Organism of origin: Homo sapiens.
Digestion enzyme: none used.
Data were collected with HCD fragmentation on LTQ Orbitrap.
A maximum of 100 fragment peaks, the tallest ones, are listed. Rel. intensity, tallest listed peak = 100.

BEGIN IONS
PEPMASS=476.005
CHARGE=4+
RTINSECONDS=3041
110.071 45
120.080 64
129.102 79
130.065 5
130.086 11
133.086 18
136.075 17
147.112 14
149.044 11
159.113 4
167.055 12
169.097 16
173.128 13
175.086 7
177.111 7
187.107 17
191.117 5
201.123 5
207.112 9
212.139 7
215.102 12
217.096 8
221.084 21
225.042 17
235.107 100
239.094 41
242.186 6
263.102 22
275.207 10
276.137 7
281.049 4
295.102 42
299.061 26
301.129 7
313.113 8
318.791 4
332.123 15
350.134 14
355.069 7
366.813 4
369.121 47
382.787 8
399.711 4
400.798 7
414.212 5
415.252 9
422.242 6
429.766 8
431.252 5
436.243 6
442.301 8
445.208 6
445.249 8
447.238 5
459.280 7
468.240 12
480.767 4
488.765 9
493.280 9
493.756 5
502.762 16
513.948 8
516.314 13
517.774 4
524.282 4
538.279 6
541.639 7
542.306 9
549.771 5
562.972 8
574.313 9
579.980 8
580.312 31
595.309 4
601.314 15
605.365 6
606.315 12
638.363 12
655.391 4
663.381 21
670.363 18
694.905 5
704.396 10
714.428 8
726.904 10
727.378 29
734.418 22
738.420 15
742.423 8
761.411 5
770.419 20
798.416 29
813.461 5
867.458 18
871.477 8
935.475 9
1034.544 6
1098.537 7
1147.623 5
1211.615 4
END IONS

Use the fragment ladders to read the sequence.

Precursor m/z 476.005 at 4+ works out to 1899.991 Da neutral mass.

The y ions, taken from the C-terminus, build up from water plus a proton (19.018):
y1 147.112: +128.094 = K
y2 275.207: +128.095 = K
y3 422.242: +147.035 = M(+15.99)
y4 493.280: +71.038 = A
y5 580.312: +87.032 = S
y6 727.378: +147.066 = F
y7 798.416: +71.038 = A
y8 935.475: +137.059 = H
y9 1098.537: +163.062 = Y
y10 1211.615: +113.078 = L/I
From the last y ion up to MH+: 689.38 = unidentified residues

These steps get as far as <689.38>LYHAFSAM(+15.99)KK, leaving the gaps open. Mass does not tell L from I, so L stands for either.

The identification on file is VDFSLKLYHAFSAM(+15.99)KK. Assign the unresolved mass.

Gap 689.38 -> VDFSLK (689.375)
Calculated mass 1899.992 Da; observed 1899.991 Da.

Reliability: 0.99
What each peak is:
m/z 147.11: y1
m/z 275.21: y2
m/z 422.24: y3
m/z 493.28: y4
m/z 580.31: y5
m/z 727.38: y6
m/z 798.42: y7
m/z 399.71: y7++
m/z 935.48: y8
m/z 468.24: y8++
m/z 1098.54: y9
m/z 549.77: y9++
m/z 1211.62: y10
m/z 606.32: y10++
m/z 670.36: y11++
m/z 447.24: y11+++
m/z 726.90: y12++
m/z 770.42: y13++
m/z 513.95: y13+++
m/z 562.97: y14+++
m/z 601.31: y15+++
m/z 215.10: b2
m/z 129.10: y1-H2O
m/z 130.09: y1-NH3
m/z 516.31: y5-CH4SO
m/z 663.38: y6-CH4SO
m/z 734.42: y7-CH4SO
m/z 871.48: y8-CH4SO
m/z 436.24: y8-CH4SO++
m/z 1034.54: y9-CH4SO
m/z 517.77: y9-CH4SO++
m/z 1147.62: y10-CH4SO
m/z 574.31: y10-CH4SO++
m/z 638.36: y11-CH4SO++
m/z 694.91: y12-CH4SO++
m/z 738.42: y13-CH4SO++
m/z 761.41: y13-H2O++
m/z 187.11: a2
m/z 332.12: int. DFS-H2O
m/z 350.13: int. DFS
m/z 414.21: int. LYH
m/z 442.30: int. SLKL
m/z 542.31: int. KLYH
m/z 110.07: H immonium
m/z 120.08: F immonium
m/z 136.08: Y immonium